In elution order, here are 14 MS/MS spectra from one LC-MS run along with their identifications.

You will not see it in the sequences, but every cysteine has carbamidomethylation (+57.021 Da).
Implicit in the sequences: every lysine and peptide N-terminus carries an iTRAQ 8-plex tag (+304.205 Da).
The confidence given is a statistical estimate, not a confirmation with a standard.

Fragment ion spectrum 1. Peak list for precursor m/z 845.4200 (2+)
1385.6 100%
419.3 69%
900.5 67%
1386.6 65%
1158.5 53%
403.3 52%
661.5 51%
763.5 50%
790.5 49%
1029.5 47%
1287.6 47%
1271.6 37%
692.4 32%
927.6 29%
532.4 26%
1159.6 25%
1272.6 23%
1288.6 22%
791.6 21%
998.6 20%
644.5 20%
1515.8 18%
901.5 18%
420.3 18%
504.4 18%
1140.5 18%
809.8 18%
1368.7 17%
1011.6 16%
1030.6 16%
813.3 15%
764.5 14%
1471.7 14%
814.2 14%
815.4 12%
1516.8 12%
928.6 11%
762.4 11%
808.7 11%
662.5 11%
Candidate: NIEEHASSDVER (99%)
Precursor mass error: -1.1 ppm | Cleavages seen: 8 of 11 | Order not shown by the fragments: S7-D9, V10-E11
Marked peaks:
mz,ion
403.3,y3
419.3,b1
420.3,b1 M+1
504.4,a2
532.4,b2
644.5,b3-NH3 or b9^2+
661.5,b3
662.5,b3 M+1
692.4,y6
763.5,y7
764.5,y7 M+1
790.5,b4
791.6,b4 M+1
900.5,y8
901.5,y8 M+1
927.6,b5
928.6,b5 M+1
998.6,b6
1011.6,y9-H2O
1029.5,y9
1030.6,y9 M+1
1140.5,y10-H2O
1158.5,y10
1159.6,y10 M+1
1271.6,y11
1272.6,y11 M+1
1287.6,b9
1288.6,b9 M+1
1368.7,b10-H2O
1515.8,b11
1516.8,b11 M+1

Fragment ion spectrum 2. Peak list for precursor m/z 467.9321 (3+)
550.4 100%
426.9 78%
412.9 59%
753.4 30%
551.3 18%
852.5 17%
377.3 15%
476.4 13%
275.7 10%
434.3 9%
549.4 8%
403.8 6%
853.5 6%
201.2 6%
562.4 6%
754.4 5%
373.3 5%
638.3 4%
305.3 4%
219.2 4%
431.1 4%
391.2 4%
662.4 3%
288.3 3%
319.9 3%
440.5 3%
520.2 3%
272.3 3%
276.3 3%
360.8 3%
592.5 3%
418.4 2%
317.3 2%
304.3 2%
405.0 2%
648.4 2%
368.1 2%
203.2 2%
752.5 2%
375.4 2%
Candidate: EGM[+15.9949]DVVK (98%)
Precursor mass error: -3.6 ppm | Cleavages seen: 4 of 6 | Order not shown by the fragments: G2-M3, V6-K7
Marked peaks:
mz,ion
275.7,y2^2+
377.3,b4^2+
426.9,b5^2+
434.3,b1
550.4,y2
551.3,y2 M+1
638.3,b3
753.4,b4
754.4,b4 M+1
852.5,b5
853.5,b5 M+1

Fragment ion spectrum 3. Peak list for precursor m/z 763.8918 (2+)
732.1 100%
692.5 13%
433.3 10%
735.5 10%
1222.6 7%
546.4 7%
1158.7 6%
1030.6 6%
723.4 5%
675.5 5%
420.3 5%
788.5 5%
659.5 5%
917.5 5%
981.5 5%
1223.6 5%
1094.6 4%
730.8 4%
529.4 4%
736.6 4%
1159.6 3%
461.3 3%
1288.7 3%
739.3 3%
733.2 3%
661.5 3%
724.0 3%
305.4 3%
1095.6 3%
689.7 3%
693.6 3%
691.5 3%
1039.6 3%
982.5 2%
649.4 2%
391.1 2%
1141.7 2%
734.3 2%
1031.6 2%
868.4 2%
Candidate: QILESM[+15.9949]QSDR (90%)
Precursor mass error: -1.5 ppm | Cleavages seen: 4 of 9 | Order not shown by the fragments: S5-R10
Marked peaks:
mz,ion
433.3,b1
529.4,b2-NH3
546.4,b2
659.5,b3
739.3,y6
788.5,b4
868.4,y7
981.5,y8
982.5,y8 M+1
1094.6,y9
1095.6,y9 M+1

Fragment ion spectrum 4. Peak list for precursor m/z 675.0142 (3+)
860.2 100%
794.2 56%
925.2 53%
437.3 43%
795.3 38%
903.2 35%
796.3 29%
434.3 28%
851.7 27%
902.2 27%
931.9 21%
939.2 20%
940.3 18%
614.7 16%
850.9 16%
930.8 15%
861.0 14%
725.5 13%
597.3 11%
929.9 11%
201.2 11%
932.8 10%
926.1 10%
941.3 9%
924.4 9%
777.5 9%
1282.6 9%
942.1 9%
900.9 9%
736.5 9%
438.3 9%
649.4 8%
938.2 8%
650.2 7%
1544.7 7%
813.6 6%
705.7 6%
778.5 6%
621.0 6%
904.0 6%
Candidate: EYQAKENDFDR (99%)
Precursor mass error: -3.0 ppm | Cleavages seen: 6 of 10 | Order not shown by the fragments: A4-N7, F9-D10
Marked peaks:
mz,ion
434.3,b1
437.3,y3
438.3,y3 M+1
597.3,b2
614.7,y7^2+ or b5^2+
725.5,b3
736.5,b7^2+
794.2,b8^2+
925.2,b10^2+

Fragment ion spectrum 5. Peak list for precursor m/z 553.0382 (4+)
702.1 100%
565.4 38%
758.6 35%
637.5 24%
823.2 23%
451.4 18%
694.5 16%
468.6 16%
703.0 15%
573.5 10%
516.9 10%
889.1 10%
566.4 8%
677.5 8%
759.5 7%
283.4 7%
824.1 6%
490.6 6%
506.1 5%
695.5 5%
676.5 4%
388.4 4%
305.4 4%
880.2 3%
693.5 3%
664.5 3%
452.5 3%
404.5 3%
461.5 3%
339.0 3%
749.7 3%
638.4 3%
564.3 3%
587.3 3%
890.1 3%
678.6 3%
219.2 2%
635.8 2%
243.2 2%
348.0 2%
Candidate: DEM[+15.9949]HAQLQELENK (99%)
Precursor mass error: -3.1 ppm | Cleavages seen: 7 of 12 | Order not shown by the fragments: D1-Q6
Marked peaks:
mz,ion
283.4,y2^2+
404.5,y4^2+
451.4,y1
452.5,y1 M+1
516.9,b6^2+
565.4,y2
566.4,y2 M+1
573.5,b7^2+
637.5,b8^2+
676.5,y3-H2O
677.5,y3-NH3
678.6,y3-NH3 M+1
694.5,y3
695.5,y3 M+1
702.1,b9^2+
758.6,b10^2+
823.2,b11^2+
880.2,b12^2+

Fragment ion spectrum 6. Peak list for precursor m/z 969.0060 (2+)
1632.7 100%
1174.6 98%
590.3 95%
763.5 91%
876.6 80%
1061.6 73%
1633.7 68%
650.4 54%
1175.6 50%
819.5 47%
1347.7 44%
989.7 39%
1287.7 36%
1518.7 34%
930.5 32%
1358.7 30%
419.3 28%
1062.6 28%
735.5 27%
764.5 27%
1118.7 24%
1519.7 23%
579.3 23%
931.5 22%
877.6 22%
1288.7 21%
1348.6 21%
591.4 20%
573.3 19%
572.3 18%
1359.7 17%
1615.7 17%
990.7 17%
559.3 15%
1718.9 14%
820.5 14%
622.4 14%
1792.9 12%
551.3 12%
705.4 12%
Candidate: NCAILIENDQSISR (99%)
Precursor mass error: -0.8 ppm | Cleavages seen: 9 of 13 | Order not shown by the fragments: Q10-R14
Marked peaks:
mz,ion
419.3,b1
551.3,a2
572.3,y5-H2O
573.3,y5-NH3
579.3,b2
590.3,y5
591.4,y5 M+1
622.4,a3
650.4,b3
705.4,y6
735.5,a4
763.5,b4
764.5,b4 M+1
819.5,y7
820.5,y7 M+1
876.6,b5
877.6,b5 M+1
989.7,b6
990.7,b6 M+1
1061.6,y9
1062.6,y9 M+1
1118.7,b7
1174.6,y10
1175.6,y10 M+1
1287.7,y11
1288.7,y11 M+1
1347.7,b9
1348.6,b9 M+1
1358.7,y12
1359.7,y12 M+1
1518.7,y13
1519.7,y13 M+1

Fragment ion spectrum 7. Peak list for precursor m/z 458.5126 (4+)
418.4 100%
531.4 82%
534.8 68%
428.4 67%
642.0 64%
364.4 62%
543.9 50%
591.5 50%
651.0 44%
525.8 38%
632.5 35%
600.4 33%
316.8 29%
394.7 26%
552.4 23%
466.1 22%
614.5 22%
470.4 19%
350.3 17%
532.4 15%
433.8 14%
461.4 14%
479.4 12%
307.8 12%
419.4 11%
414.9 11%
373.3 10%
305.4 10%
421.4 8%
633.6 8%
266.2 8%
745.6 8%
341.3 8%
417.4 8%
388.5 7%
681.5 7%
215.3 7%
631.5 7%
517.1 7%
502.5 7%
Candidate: LITLEEEM[+15.9949]TK (99%)
Precursor mass error: -3.1 ppm | Cleavages seen: 8 of 9 | Order not shown by the fragments: T9-K10
Marked peaks:
mz,ion
350.3,y3^2+
414.9,y4^2+
418.4,b1
419.4,b1 M+1
470.4,y5-H2O^2+
479.4,y5^2+
502.5,b6^2+
531.4,b2
532.4,b2 M+1
543.9,y6^2+
552.4,y2
600.4,y7^2+
614.5,b3-H2O
631.5,b8-H2O^2+
632.5,b3
633.6,b3 M+1
651.0,y8^2+
681.5,y3-H2O
745.6,b4

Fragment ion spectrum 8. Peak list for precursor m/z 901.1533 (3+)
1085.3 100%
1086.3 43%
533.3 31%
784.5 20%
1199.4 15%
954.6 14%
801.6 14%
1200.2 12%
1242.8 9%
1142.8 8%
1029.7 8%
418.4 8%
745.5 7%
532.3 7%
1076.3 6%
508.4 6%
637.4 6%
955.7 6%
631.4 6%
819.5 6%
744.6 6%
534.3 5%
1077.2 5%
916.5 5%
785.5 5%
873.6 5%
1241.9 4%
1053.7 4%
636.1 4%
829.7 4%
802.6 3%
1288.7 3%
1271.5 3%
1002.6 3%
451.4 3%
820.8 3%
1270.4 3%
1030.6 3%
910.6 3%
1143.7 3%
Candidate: LDPAQSASRENLLEEQGSIALR (90%)
Precursor mass error: +1.2 ppm | Cleavages seen: 7 of 21 | Order not shown by the fragments: P3-Q5, A7-L13, Q16-R22
Marked peaks:
mz,ion
418.4,b1
533.3,b2
534.3,b2 M+1
744.6,y7
801.6,a5
829.7,b5
873.6,y8
916.5,b6
1002.6,y9
1085.3,y20^2+
1142.8,y21^2+

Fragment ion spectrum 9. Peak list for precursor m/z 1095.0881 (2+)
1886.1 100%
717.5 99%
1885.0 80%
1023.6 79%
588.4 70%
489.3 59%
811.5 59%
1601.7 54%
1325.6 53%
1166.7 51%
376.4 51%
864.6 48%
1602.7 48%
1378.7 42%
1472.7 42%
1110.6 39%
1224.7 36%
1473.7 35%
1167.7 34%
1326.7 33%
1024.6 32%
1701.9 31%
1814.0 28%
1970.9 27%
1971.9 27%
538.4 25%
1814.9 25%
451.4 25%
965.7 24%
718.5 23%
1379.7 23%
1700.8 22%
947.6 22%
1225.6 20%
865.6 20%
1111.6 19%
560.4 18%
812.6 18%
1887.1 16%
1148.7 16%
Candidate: ALVEFTNSPDCLSK (99%)
Precursor mass error: -2.0 ppm | Cleavages seen: 11 of 13 | Order not shown by the fragments: P9-D10, C11-L12
Marked peaks:
mz,ion
376.4,b1
451.4,y1
489.3,b2
538.4,y2
560.4,a3
588.4,b3
717.5,b4
718.5,b4 M+1
811.5,y4
812.6,y4 M+1
864.6,b5
865.6,b5 M+1
947.6,b6-H2O
965.7,b6
1023.6,y6
1024.6,y6 M+1
1110.6,y7
1111.6,y7 M+1
1148.7,b8-H2O
1166.7,b8
1167.7,b8 M+1
1224.7,y8
1225.6,y8 M+1
1325.6,y9
1326.7,y9 M+1
1378.7,b10
1379.7,b10 M+1
1472.7,y10
1473.7,y10 M+1
1601.7,y11
1602.7,y11 M+1
1700.8,y12
1814.0,y13
1814.9,y13 M+1

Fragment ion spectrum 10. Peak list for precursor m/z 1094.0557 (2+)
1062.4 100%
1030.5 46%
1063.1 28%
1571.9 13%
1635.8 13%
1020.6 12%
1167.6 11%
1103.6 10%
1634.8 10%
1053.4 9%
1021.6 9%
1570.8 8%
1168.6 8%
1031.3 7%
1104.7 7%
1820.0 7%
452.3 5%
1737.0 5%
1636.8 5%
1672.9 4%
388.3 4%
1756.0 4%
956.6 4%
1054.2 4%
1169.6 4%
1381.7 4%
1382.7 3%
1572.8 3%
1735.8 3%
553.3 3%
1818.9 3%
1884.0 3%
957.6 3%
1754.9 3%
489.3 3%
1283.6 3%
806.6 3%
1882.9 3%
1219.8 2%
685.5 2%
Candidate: M[+15.9949]TPGVVDTGLFINM[+15.9949]AER (90%)
Precursor mass error: -2.3 ppm | Cleavages seen: 5 of 16 | Order not shown by the fragments: P3-V5, V6-D7, T8-A15, E16-R17
Marked peaks:
mz,ion
452.3,b1
553.3,b2
806.6,b5
1020.6,b7
1021.6,b7 M+1
1103.6,b8-H2O
1104.7,b8-H2O M+1
1167.6,y10
1168.6,y10 M+1
1381.7,y12
1382.7,y12 M+1
1634.8,y15
1635.8,y15 M+1
1735.8,y16
1884.0,b15

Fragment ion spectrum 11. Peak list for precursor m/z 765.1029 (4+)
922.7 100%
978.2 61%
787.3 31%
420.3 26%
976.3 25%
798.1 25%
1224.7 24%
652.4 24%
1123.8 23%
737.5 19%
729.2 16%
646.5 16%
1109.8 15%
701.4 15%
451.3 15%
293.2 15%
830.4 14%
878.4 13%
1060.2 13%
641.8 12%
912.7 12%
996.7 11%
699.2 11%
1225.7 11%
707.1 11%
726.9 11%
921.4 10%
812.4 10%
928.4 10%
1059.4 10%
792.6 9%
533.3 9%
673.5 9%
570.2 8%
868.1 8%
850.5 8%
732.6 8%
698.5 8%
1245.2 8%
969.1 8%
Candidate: RGIVDQCCTSICSLYQLENYCN (90%)
Precursor mass error: +1.9 ppm | Cleavages seen: 9 of 21 | Order not shown by the fragments: R1-I11, N19-Y20, C21-N22
Marked peaks:
mz,ion
293.2,y2
570.2,y4
699.2,y5
798.1,b11^2+
812.4,y6
878.4,b12^2+
921.4,b13^2+
969.1,b14-H2O^2+
978.2,b14^2+
1059.4,b15^2+
1123.8,b16^2+

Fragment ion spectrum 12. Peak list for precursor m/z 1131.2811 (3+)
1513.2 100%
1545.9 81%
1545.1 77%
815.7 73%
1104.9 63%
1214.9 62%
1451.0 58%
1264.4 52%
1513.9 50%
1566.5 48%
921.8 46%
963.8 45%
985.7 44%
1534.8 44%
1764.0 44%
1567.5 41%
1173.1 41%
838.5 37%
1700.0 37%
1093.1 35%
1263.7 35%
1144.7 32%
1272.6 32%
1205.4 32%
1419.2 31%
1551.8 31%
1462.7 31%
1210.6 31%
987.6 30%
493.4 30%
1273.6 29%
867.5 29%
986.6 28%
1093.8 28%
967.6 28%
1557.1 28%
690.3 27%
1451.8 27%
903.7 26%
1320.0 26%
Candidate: TSPTFFPKDVLTLQLEVLM[+15.9949]ETDSR (90%)
Precursor mass error: +0.3 ppm | Cleavages seen: 8 of 23 | Order not shown by the fragments: T1-S2, P3-F5, P7-D9, V10-L11, T12-Q14, L15-V17, M19-R24
Marked peaks:
mz,ion
493.4,b2
815.7,b9^2+
838.5,b5
867.5,y7
921.8,b11^2+
967.6,b6-H2O or y22^3+
985.7,b6
986.6,b6 M+1
1093.1,b14^2+
1263.7,b17^2+
1320.0,b18^2+
1557.1,b22-H2O^2+

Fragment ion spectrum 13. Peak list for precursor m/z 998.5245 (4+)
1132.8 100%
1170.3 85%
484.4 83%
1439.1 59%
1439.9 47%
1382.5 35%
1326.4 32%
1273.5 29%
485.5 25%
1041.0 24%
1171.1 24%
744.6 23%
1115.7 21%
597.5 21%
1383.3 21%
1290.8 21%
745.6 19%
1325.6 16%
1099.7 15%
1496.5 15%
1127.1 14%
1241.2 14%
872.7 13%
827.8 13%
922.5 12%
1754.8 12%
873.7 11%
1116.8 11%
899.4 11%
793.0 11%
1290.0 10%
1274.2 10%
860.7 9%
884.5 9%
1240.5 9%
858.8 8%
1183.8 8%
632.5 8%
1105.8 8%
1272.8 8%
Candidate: LFEEYISYSSQEETQANRVALLNEQFLPLVR (90%)
Precursor mass error: +0.2 ppm | Cleavages seen: 10 of 30 | Order not shown by the fragments: L1-I6, S7-A16, N17-R18, V19-A20, N23-E24, P28-R31
Marked peaks:
mz,ion
484.4,y4
485.5,y4 M+1
597.5,y5
744.6,y6
872.7,y7
1099.7,b6
1105.8,b16^2+
1115.7,y9
1116.8,y9 M+1
1170.3,y20^2+ or b27^3+
1240.5,b18^2+
1325.6,b20^2+
1382.5,b21^2+
1439.1,b22^2+
1754.8,b27^2+

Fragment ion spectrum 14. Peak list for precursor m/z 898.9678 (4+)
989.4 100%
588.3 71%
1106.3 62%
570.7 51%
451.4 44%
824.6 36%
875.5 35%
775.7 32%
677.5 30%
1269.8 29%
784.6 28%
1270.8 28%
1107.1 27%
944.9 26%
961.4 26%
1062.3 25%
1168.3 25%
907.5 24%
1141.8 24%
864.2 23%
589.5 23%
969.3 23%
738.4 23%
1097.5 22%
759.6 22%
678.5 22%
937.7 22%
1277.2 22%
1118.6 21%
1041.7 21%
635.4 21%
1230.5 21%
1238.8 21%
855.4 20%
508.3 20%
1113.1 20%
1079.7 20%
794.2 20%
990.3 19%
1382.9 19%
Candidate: LGLPVEQVELSM[+15.9949]GM[+15.9949]SVDFQHAIEVGSTNIR (90%)
Precursor mass error: +5.6 ppm | Cleavages seen: 8 of 29 | Order not shown by the fragments: L1-L3, P4-V5, E6-Q7, V8-E9, S11-M12, G13-V16, D17-I22, E23-R30
Marked peaks:
mz,ion
588.3,b3
775.7,y21^3+
784.6,b5
794.2,y14^2+
875.5,y8
989.4,y18^2+
1041.7,b7
1106.3,y20^2+
1269.8,b9
1270.8,b9 M+1
1382.9,b10

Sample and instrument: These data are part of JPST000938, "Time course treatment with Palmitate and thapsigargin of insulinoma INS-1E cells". The material is from Rattus rattus. Sample conditions: material: INS-1E insulinoma cells; strain: INS-1E. Proteins were cut into peptides with trypsin. Acquired on LTQ Orbitrap Velos with CID. MS2 resolution: low (0.5 m/z tolerance).